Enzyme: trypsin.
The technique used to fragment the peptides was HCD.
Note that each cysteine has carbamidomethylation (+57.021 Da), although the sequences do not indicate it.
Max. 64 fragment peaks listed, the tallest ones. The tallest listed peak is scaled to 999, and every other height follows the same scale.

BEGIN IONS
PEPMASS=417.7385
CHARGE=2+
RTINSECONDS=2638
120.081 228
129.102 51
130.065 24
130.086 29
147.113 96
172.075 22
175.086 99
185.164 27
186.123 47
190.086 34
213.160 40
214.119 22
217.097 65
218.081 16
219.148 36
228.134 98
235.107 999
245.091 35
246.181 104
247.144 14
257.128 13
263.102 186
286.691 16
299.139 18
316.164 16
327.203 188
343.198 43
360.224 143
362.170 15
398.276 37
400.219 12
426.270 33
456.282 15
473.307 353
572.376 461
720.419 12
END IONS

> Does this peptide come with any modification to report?
None to report.

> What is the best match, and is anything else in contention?
#1 DFVLNVK (fairly confident, 95%)

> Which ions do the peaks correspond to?
120.08	immonium F
129.10	y1-H2O
130.09	y1-NH3
147.11	y1
185.16	int(VL-CO)
186.12	int(NV-CO)
213.16	int(VL)
214.12	int(NV)
219.15	int(FV-CO)
228.13	int(LN)
235.11	a2
245.09	b2-H2O
246.18	y2
247.14	int(FV)
263.10	b2
286.69	y5^2
327.20	int(VLN)
343.20	y3-NH3
360.22	y3
362.17	b3
426.27	int(VLNV)
456.28	y4-NH3
473.31	y4
572.38	y5